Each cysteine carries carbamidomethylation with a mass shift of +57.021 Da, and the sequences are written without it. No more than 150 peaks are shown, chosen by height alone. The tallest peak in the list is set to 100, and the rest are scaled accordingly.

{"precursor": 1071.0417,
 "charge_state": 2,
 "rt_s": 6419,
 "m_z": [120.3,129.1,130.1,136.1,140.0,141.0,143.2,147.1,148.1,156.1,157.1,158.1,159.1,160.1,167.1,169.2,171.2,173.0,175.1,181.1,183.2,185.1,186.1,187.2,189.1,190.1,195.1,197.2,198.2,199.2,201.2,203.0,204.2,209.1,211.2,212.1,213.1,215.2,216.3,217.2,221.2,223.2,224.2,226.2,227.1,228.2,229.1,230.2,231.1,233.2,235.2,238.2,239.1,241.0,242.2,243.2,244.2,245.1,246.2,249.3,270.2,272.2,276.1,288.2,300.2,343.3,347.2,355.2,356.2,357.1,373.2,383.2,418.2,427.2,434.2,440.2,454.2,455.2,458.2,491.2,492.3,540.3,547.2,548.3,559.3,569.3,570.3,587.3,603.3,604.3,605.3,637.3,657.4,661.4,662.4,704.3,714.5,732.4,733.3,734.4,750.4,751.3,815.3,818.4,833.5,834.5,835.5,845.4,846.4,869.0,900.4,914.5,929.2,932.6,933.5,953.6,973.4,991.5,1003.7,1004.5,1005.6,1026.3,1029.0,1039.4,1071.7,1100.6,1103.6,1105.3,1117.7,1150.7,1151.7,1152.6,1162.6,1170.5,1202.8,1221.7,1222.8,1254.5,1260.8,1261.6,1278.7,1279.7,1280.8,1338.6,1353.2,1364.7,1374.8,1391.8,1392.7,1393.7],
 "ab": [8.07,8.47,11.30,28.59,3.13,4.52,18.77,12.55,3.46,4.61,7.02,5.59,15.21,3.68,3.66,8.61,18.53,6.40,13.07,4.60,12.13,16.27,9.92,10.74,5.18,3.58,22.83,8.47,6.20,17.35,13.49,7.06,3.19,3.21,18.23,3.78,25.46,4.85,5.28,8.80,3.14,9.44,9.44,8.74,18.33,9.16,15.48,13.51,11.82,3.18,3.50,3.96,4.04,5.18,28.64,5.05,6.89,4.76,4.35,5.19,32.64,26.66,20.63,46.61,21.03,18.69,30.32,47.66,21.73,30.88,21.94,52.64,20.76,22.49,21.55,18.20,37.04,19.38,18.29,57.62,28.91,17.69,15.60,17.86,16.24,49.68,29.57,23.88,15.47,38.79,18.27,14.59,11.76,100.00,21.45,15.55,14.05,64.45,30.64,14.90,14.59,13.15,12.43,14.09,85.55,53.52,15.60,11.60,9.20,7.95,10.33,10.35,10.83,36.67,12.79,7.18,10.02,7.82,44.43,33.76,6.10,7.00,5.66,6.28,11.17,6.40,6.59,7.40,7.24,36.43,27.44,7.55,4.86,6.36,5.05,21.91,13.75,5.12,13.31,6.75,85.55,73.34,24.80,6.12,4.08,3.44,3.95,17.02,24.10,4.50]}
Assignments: y1 (147.1), y2 (276.1), y3 (347.2), y4 (434.2), y5 (491.2), y6 (604.3), y7 (661.4), y9 (833.5), y10 (932.6), y11 (1003.7), y12 (1150.7), y13 (1221.7), y14 (1278.7), y15 (1391.8), b3 (288.2), b6 (587.3), b7 (750.4), b10 (991.5), y1-H2O (129.1), y1-NH3 (130.1), y10-H2O (914.5), y15-NH3 (1374.8), b2-H2O (213.1), b3-H2O (270.2), b4-H2O (383.2), b5-H2O (454.2), b6-H2O (569.3), b8-H2O (845.4), b10-H2O (973.4), a4 (373.2), a6 (559.3), y8 or b7-H2O (732.4), Imm-F (120.3), Imm-Y (136.1), y6 13C (605.3), y7 13C (662.4), y9 13C (834.5), y10 13C (933.5), y11 13C (1004.5), y12 13C (1151.7), y13 13C (1222.8), y14 13C (1279.7)
Proposed peptide: ETGLADYIGAFAVTAGLGSAEK - 99%
Elemental formula: C95H149N23O33
Calculated mass: 2140.0688 Da
Precursor mass error: +0.0 ppm
Share of listed intensity explained: 52%
Protein match: Methionine synthase (metH, A0QZX6)
Residues: 1069-1090
Protein's organism: Mycolicibacterium smegmatis
Measured neutral mass: 2140.069 Da

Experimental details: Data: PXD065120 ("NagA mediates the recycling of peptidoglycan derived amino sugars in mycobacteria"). Taxonomy: Mycolicibacterium smegmatis. The peptides come from proteins digested with trypsin. Measurements were performed with Orbitrap Fusion as the instrument. Fragments were measured at unit resolution, so match them within 0.5 m/z.